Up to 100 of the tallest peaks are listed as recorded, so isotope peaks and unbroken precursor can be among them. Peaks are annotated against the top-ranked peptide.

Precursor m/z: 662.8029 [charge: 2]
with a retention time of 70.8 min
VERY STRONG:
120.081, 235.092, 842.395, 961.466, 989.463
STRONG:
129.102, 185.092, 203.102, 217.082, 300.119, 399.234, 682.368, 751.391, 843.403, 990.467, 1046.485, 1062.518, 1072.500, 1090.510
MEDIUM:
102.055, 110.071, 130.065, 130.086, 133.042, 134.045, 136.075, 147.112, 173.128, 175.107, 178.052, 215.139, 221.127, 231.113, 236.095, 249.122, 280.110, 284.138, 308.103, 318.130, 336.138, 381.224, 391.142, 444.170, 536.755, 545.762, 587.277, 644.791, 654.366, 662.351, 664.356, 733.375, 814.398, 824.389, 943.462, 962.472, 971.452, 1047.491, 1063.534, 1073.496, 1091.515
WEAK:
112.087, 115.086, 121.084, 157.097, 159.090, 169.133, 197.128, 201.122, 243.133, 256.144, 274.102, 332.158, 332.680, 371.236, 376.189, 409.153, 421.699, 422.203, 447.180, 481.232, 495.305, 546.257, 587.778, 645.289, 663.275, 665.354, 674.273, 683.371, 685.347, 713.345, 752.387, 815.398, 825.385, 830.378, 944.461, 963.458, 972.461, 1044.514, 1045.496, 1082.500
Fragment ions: 134.045 -> y1, 235.092 -> y2, 336.138 -> y3, 243.133 -> b2, 399.234 -> b3, 682.368 -> b5, 842.395 -> b6, 421.699 -> b6++, 989.463 -> b7, 1090.510 -> b8, 545.762 -> b8++, 217.082 -> y2-H2O, 318.130 -> y3-H2O, 381.224 -> b3-H2O, 332.680 -> b5-H2O++, 824.389 -> b6-H2O, 971.452 -> b7-H2O, 1072.500 -> b8-H2O, 536.755 -> b8-H2O++, 587.277 -> b9-H2O++, 102.055 -> a1, 215.139 -> a2, 371.236 -> a3, 654.366 -> a5, 814.398 -> a6, 961.466 -> a7, 1062.518 -> a8, 175.107 -> internal TT-CO, 185.092 -> internal TT-H2O, 203.102 -> internal TT, 221.127 -> internal FT-CO, 231.113 -> internal FT-H2O, 249.122 -> internal FT, 256.144 -> internal PW-CO, 280.110 -> internal C(+57.02)F-CO, 284.138 -> internal PW, 308.103 -> internal C(+57.02)F, 391.142 -> internal C(+57.02)FT-H2O, 409.153 -> internal C(+57.02)FT, 444.170 -> internal PWC(+57.02), 112.087 -> immonium R-NH3, 120.081 -> immonium F, 133.042 -> immonium C(cam), 159.090 -> immonium W, 121.084 -> immonium F isotope, 236.095 -> y2 isotope, 422.203 -> b6++ isotope, 587.778 -> b9-H2O++ isotope, 683.371 -> b5 isotope, 815.398 -> a6 isotope, 843.403 -> b6 isotope, 962.472 -> a7 isotope, 972.461 -> b7-H2O isotope, 990.467 -> b7 isotope, 1073.496 -> b8-H2O isotope, 1091.515 -> b8 isotope
Proposed peptides:
#1 ELRPWC(+57.02)FTTD	0.99
Calculated mass: 1323.5918 Da | Precursor mass error: -0.4 ppm | Bond coverage: 7 of 9 | Protein's organism: Homo sapiens | Termini: one end was not made by the enzyme | Residues the ladder does not order: E1-L2, P4-W5

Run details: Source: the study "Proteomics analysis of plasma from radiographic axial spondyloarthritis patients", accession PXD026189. Source species: Homo sapiens. Sample conditions: material: depleted plasma; treatment: adalimumab; clinical group: axial spondyloarthritis, non-responder. The protease used was trypsin. MS instrument: Q Exactive HF.